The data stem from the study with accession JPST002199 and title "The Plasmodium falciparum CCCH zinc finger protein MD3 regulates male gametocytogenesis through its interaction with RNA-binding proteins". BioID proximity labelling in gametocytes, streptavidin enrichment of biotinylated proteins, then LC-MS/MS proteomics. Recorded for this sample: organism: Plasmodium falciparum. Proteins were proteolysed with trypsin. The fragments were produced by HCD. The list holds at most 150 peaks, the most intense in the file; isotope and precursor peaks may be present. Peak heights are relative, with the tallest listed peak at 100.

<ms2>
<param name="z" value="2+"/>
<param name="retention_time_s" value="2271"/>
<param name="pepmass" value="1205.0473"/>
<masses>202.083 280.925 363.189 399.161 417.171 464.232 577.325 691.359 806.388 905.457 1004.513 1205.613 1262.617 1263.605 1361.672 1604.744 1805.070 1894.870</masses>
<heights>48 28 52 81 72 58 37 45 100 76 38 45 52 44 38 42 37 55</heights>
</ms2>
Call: NSNTVDSSENVEEVVDNLTSEK, almost certain, 99%
Calculated mass: 2408.0827 Da | Precursor mass error: -1.1 ppm | Share of listed intensity explained: 78% | Bonds covered: 12 of 21 | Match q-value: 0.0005 | Stretches of unproven order: N1-S2, N3-T4, V5-S8, E9-N10, S20-K22
Marked peaks:
m/z 202.083: b2
m/z 363.189: y3
m/z 399.161: b4-H2O
m/z 417.171: b4
m/z 464.232: y4
m/z 577.325: y5
m/z 691.359: y6
m/z 806.388: y7
m/z 905.457: y8
m/z 1004.513: y9
m/z 1262.617: y11
m/z 1361.672: y12
m/z 1604.744: y14